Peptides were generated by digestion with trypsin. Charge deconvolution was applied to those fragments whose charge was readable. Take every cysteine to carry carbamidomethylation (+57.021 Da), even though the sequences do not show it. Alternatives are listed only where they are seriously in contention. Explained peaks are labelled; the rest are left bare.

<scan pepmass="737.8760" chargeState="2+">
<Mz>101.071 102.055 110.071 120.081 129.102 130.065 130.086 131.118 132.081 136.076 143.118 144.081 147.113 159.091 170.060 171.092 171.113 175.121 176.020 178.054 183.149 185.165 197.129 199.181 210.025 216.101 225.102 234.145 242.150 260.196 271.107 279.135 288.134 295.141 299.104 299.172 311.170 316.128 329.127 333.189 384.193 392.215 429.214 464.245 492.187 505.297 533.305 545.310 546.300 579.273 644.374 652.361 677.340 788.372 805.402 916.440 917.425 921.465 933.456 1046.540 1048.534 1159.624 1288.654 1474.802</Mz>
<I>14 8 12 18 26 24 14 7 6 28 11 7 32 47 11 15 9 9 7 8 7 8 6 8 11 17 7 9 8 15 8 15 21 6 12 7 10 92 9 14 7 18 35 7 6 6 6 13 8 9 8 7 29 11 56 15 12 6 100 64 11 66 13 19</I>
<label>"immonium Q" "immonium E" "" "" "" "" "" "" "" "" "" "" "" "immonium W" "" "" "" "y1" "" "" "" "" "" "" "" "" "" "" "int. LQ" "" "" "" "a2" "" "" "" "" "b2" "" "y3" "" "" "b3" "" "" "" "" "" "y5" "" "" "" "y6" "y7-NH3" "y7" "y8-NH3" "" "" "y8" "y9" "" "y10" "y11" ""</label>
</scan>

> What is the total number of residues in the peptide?
Number of residues: 12.

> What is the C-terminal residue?
R = arginine.

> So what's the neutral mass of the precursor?
1473.737 Da, found by subtracting 1.00728 from the m/z and multiplying the difference by 2.

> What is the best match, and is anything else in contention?
* WELLQQMNVGTR - probable, 90%

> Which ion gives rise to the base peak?
The m/z 933.456 peak is y8, meaning the last 8 residues (QQMNVGTR), charge 1+.

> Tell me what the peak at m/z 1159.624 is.
m/z 1159.624 is labelled y10, which refers to the last 10 residues (LLQQMNVGTR), charge 1+.

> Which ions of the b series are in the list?
b2 and b3.

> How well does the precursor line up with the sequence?
Expected m/z 737.8772; deviation -1.6 ppm.